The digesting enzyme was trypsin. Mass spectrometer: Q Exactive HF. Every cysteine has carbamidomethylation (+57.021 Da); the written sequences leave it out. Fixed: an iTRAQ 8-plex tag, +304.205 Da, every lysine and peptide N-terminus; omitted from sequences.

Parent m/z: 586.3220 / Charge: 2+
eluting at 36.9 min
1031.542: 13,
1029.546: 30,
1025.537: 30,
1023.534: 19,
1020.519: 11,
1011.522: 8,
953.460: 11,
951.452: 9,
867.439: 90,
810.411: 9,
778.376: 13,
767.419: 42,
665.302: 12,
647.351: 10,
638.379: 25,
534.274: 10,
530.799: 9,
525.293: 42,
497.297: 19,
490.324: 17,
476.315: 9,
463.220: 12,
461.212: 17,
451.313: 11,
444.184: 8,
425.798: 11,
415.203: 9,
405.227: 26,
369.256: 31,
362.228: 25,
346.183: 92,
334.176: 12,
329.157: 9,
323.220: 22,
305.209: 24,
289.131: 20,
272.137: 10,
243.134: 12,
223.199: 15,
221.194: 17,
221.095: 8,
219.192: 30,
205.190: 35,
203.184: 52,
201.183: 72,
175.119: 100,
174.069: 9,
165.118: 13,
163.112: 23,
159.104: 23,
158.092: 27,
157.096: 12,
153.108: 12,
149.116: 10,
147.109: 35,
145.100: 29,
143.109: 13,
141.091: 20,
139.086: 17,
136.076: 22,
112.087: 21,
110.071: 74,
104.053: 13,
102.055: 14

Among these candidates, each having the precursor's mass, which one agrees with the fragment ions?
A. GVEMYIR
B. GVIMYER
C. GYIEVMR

C, sequence GYIEVMR.

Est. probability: 98%
Assignments:
| m/z | ion |
|---|---|
| 175.119 | y1 |
| 405.227 | y3 |
| 534.274 | y4 |
| 647.351 | y5 |
| 810.411 | y6 |
| 362.228 | b1 |
| 525.293 | b2 |
| 638.379 | b3 |
| 767.419 | b4 |
| 158.092 | y1-NH3 |
| 289.131 | y2-NH3 |
| 497.297 | a2 |
| 102.055 | immonium E |
| 104.053 | immonium M |
| 112.087 | immonium R-NH3 |
| 136.076 | immonium Y |
| 305.209 | cleaved tag |